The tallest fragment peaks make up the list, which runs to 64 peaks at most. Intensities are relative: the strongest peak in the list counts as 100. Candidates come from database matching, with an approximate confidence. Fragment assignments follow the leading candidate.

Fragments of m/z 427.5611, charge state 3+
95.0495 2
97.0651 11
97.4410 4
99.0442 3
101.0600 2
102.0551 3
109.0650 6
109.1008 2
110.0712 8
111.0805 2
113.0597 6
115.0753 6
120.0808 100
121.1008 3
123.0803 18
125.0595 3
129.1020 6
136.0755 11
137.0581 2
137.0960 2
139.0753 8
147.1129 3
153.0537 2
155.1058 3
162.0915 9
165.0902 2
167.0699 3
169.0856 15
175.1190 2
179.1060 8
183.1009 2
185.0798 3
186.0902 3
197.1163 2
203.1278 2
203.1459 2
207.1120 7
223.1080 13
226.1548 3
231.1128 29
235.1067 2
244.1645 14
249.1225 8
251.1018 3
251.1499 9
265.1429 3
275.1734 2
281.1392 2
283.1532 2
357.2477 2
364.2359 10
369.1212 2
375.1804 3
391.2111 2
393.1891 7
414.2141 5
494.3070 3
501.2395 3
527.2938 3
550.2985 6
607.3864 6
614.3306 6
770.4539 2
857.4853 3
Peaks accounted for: 147.11 y(1); 244.16 y(2); 357.25 y(3); 494.31 y(4); 607.39 y(5); 770.45 y(6); 857.49 y(7); 129.10 y(1)-H2O; 226.15 y(2)-H2O; 102.06 a(1); 249.12 a(2); 364.24 internal-LHL; 414.21 internal-YLH; 527.29 internal-YLHL; 110.07 imm H; 120.08 imm F; 136.08 imm Y
Putative peptide: EFFSYLHLPK - confident
Chemical formula: C64H89N13O15; Precursor mass error: +1.1 ppm; Share of listed intensity explained: 44%; Bonds covered: 7 of 9; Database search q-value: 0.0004; Source protein: NEDD4-binding protein 3 (N4bp3, Q8C7U1)

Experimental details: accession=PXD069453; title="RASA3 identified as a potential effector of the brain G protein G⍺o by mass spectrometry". Species: Mus musculus. Recorded for this sample: material: whole brain lysate immunoprecipitate; treatment: anti-Gαo IP, GTPγS; dose: 100 µM nucleotide; extract: gel plug in-gel tryptic digest. Peptides were generated by digestion with trypsin. Instrument: Q Exactive Plus.